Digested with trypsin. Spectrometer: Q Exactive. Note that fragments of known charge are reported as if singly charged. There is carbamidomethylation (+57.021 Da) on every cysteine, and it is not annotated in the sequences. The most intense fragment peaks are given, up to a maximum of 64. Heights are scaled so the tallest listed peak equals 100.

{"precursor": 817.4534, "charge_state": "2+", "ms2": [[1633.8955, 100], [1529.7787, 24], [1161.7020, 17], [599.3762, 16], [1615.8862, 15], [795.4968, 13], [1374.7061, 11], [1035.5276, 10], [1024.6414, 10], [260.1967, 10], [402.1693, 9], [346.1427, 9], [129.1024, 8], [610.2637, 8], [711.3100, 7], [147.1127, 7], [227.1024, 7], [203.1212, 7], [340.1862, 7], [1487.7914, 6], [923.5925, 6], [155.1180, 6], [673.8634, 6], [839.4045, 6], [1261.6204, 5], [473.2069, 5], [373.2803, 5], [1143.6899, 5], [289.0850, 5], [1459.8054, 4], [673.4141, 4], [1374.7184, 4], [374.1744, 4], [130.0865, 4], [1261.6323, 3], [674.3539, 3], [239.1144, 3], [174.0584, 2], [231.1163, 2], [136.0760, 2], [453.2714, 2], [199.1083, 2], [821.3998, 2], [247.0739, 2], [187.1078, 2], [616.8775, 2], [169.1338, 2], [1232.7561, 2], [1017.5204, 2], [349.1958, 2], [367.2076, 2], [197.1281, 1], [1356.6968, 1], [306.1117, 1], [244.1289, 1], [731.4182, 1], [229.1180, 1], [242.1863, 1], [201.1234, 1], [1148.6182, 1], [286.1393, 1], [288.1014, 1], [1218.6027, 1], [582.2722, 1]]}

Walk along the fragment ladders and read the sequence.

Converting the precursor at m/z 817.4534 (2+) to neutral mass gives 1632.892 Da.

We read the y series from the C-terminus, starting from water plus a proton (19.018):
y1 147.1127: +128.0949 = K
y2 260.1967: +113.0840 = L/I
y3 373.2803: +113.0836 = L/I
y5 599.3762: +226.0959 = a gap, perhaps E + P
y7 795.4968: +196.1206 = a gap, perhaps P + V
y8 923.5925: +128.0957 = K
y9 1024.6414: +101.0489 = T
y10 1161.7020: +137.0606 = H
How far from the last y ion to MH+? 472.20 = a stretch that the mass alone does not identify

b ions, from the N-terminus, starting at a proton (1.007):
b1 174.0584: +173.0511 = M with the terminal +42.01
b2 289.0850: +115.0266 = D
b3 402.1693: +113.0843 = L/I
b4 473.2069: +71.0376 = A
b5 610.2637: +137.0568 = H
b6 711.3100: +101.0463 = T
b7 839.4045: +128.0945 = K
b9 1035.5276: +196.1231 = a gap, perhaps P + V
b11 1261.6204: +226.0928 = a gap, perhaps E + P
b12 1374.7061: +113.0857 = L/I
b13 1487.7914: +113.0853 = L/I
MH+ - H2O - last b ion: 128.10 = K

Combined: [Acetyl]-MDLAHTK{196.1231}{226.0928}LLK. These steps give only the mass of each gap. L = Leu or Ile.

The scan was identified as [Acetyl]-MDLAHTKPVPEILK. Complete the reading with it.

196.1231: PV, 196.121 by calculation
226.0928: PE, 226.095 by calculation
Its calculated mass is 1632.891 Da, and the precursor gives 1632.892.

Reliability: secure, 99%
What each peak is:
m/z 129.1024: y1-18
m/z 130.0865: y1-17
m/z 147.1127: y1
m/z 169.1338: int. PV-28
m/z 174.0584: b1
m/z 197.1281: int. PV
m/z 199.1083: int. PE-28
m/z 201.1234: int. DL-28
m/z 227.1024: int. PE
m/z 229.1180: int. DL
m/z 239.1144: int. HT
m/z 242.1863: y2-18
m/z 260.1967: y2
m/z 289.0850: b2
m/z 340.1862: int. PEI
m/z 349.1958: int. HTK-18
m/z 367.2076: int. HTK
m/z 373.2803: y3
m/z 374.1744: a3
m/z 402.1693: b3
m/z 453.2714: int. PEIL
m/z 473.2069: b4
m/z 582.2722: a5
m/z 599.3762: y5
m/z 610.2637: b5
m/z 616.8775: y11^2
m/z 673.4141: y12^2
m/z 711.3100: b6
m/z 795.4968: y7
m/z 821.3998: b7-18
m/z 839.4045: b7
m/z 923.5925: y8
m/z 1017.5204: b9-18
m/z 1024.6414: y9
m/z 1035.5276: b9
m/z 1143.6899: y10-18
m/z 1161.7020: y10
m/z 1261.6204: b11
m/z 1356.6968: b12-18
m/z 1374.7061: b12
m/z 1459.8054: a13
m/z 1487.7914: b13
m/z 1633.8955: precursor